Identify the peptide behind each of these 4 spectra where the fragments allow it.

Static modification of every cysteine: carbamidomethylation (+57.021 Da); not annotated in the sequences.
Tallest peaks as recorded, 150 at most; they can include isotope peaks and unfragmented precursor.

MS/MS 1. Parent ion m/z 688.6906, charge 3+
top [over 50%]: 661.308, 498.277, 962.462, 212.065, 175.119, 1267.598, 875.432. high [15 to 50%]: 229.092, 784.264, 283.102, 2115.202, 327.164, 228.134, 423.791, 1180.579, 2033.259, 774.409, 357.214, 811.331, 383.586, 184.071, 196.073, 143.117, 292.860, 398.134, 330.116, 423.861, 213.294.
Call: LGNTQGIISAFSTIM[Dioxidation]SVHR
Estimated probability: 40%
Close rivals: something unlisted (confidence 60%)
Peak assignments:
mz,ion
143.12,a2+
175.12,y1+
498.28,y4+
661.31,y5+
875.43,y7+
962.46,y8+
1180.58,y10+
1267.60,y11+

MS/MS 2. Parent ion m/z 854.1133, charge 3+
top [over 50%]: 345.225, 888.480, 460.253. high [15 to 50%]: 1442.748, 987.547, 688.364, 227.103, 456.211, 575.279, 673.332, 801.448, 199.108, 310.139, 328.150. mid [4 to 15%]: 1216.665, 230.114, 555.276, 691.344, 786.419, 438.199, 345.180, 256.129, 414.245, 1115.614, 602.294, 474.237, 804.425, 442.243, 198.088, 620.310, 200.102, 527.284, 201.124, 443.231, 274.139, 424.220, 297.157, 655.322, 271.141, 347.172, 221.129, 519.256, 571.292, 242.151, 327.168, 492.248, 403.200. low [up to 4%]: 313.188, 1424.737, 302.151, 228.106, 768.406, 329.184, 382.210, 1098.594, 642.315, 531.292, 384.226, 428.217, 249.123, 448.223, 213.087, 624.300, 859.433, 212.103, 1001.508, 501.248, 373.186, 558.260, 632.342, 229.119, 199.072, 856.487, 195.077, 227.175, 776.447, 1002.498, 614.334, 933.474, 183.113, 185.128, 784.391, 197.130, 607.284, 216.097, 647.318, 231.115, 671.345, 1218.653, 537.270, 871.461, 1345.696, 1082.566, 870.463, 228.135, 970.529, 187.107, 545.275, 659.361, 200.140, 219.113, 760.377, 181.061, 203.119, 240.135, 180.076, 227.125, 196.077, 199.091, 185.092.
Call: NGMRVVVQQLAQSSVTLGAATEGSR isolated at M+1
Estimated probability: 30%
Close rivals: N[Deamidated]GMRVVVQQLAQSSVTLGAATEGSR (confidence 5%); something unlisted (confidence 65%)
Either deamidation, or the instrument picked a heavier isotope.
Peak assignments, assuming the first:
mz,ion
230.11,b4++
302.15,y3-NH3+
329.18,b6++
448.22,y4+
531.29,y11++
602.29,y6-H2O+
620.31,y6+
673.33,y7-H2O+
691.34,y7+
1345.70,y14-H2O+

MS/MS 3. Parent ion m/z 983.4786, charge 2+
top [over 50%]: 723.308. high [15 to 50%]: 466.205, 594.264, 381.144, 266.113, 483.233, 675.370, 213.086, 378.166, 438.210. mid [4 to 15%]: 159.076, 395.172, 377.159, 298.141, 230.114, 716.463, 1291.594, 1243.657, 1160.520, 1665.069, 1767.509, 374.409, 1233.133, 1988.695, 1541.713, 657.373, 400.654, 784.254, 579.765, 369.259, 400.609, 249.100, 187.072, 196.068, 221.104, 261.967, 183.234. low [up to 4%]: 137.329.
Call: AQEHQEPAESALKGETGAL
Estimated probability: 60%
Close rivals: something unlisted (confidence 40%)
Peak assignments:
mz,ion
159.08,internal SA
187.07,internal GE
230.11,internal TGA
298.14,internal EPA
438.21,a4+
466.21,b4+
594.26,b5+
675.37,y7+
723.31,b6+
1243.66,y13+
1291.59,b12+

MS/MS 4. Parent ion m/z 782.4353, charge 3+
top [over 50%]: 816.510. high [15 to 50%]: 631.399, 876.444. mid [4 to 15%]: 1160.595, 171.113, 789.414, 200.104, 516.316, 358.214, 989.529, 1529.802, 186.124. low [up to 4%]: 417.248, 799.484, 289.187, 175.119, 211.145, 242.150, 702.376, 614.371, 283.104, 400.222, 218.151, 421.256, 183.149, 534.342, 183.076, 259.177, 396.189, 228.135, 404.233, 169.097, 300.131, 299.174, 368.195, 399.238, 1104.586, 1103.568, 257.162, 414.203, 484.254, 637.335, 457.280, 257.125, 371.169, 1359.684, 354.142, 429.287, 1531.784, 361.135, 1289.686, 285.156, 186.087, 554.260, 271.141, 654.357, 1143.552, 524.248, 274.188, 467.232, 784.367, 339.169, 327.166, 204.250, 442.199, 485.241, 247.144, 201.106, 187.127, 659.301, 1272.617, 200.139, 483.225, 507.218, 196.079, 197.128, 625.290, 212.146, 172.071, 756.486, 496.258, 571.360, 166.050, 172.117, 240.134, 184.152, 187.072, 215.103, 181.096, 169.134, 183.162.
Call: GLLGAASVGRGAGRPSVLWQ[Deamidated]HVR
Estimated probability: 50%
Close rivals: something unlisted (confidence 50%)
Peak assignments:
mz,ion
171.11,b2+
172.12,b2+ isotope
175.12,y1+
257.16,y2-NH3+
274.19,y2+
1104.59,y9-H2O+

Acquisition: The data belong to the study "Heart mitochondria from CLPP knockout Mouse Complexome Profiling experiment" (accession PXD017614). Sample from Mus musculus. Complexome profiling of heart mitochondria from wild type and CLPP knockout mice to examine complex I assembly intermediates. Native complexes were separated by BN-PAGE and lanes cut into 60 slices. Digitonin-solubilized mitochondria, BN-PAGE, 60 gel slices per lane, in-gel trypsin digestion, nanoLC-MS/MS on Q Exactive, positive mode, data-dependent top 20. For digestion, trypsin was used. The mass spectrometer used for acquisition was Q Exactive. The peak lists were processed by MaxQuant, which moves fragments of known charge to their 1+ m/z.